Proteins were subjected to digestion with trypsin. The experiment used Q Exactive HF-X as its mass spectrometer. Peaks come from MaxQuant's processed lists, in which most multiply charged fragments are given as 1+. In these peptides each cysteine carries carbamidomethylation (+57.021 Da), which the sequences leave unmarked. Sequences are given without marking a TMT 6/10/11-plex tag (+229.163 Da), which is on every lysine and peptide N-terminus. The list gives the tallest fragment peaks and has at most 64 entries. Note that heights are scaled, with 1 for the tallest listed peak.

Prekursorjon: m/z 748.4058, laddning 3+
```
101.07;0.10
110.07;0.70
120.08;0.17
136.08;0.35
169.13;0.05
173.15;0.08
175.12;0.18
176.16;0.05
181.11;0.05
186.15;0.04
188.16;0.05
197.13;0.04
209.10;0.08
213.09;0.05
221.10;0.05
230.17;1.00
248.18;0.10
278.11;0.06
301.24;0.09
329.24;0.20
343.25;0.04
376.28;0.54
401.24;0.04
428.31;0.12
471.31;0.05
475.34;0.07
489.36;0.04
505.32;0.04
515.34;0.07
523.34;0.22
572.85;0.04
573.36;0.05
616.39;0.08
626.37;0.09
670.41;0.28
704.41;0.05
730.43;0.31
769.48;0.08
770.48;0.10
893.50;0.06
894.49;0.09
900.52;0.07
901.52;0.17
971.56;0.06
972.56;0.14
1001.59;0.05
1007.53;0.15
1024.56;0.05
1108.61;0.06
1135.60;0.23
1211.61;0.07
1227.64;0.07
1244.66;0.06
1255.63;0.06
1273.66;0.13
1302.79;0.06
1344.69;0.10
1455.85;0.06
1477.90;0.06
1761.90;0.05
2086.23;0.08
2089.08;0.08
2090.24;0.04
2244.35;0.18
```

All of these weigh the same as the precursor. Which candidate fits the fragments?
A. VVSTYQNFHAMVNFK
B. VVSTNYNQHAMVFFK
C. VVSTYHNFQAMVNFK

Result: B, VVSTNYNQHAMVFFK. Count the b and y ions that match: 6 for A, 15 for B and 6 for C.

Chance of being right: 0.99
Annotation:
ion	m/z
intact tag	230.17
Imm-H	110.07
y1	376.28
Imm-Y	136.08
b5	730.43
y3	670.41
b8	1135.60
y2	523.34
b1	329.24
Imm-F	120.08
b7	1007.53
b2	428.31
Imm-Q	101.07
a1	301.24
int(HA)	209.10
b4	616.39
y4	769.48
b3	515.34
y5	900.52
b6	893.50
y6	971.56
b9-NH3	1255.63
int(NY)	278.11
y7	1108.61
int(HA-CO)	181.11